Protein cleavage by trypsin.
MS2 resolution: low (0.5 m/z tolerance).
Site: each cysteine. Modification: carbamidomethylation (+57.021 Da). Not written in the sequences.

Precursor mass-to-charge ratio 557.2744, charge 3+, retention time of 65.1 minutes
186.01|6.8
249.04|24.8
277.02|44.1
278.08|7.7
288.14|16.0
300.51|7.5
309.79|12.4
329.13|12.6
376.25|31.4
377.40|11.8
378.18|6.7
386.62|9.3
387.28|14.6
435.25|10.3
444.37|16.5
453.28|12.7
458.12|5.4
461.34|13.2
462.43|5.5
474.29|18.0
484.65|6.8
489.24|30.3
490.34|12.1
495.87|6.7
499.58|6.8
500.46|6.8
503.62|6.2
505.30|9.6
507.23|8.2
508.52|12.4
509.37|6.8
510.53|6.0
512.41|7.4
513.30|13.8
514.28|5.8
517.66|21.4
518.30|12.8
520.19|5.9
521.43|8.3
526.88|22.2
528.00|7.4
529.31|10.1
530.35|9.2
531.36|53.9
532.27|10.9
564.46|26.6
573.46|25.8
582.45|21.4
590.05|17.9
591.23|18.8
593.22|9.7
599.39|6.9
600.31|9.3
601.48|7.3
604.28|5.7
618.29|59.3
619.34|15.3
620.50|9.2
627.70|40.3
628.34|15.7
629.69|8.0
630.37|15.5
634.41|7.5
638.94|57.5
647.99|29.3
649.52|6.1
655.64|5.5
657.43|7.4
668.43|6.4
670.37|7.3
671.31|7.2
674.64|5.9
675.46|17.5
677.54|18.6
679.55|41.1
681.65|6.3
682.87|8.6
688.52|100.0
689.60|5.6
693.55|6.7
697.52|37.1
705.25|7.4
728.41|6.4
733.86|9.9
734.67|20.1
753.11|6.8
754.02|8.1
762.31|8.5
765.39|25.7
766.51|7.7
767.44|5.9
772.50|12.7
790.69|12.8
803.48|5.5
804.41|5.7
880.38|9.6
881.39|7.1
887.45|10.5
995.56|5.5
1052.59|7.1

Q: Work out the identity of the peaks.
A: y2 at 288.14, y3 at 387.28, y4 at 474.29, y5 at 531.36, y7 at 675.46, y9(2+) at 453.28, y11(2+) at 591.23, y12(2+) at 647.99, y13(2+) at 697.52, b2 at 277.02, b3 at 376.25, b4 at 489.24, b6 at 765.39, b7 at 880.38, b8 at 995.56, y5-18 at 513.30, y9-18 at 887.45, y12-18(2+) at 638.94, y13-18(2+) at 688.52, b13-18(2+) at 682.87, a2 at 249.04, y6(2+) or b5(2+) at 309.79, b9-18(2+) or y10-18(2+) at 517.66, y10(2+) or b9(2+) at 526.88, b5-18 or y6-18 at 600.31, y6 or b5 at 618.29, b4 M+1 at 490.34, y5 M+1 at 532.27, b6 M+1 at 766.51

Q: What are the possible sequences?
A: FEVIEFDDGSGSVLR
Probability: 0.99

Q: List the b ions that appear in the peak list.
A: b2, b3, b4, b6, b7 and b8.

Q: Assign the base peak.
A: At m/z 688.52 the ion is y13-18(2+), which denotes the last 13 residues (VIEFDDGSGSVLR), charge 2+ after loss of water.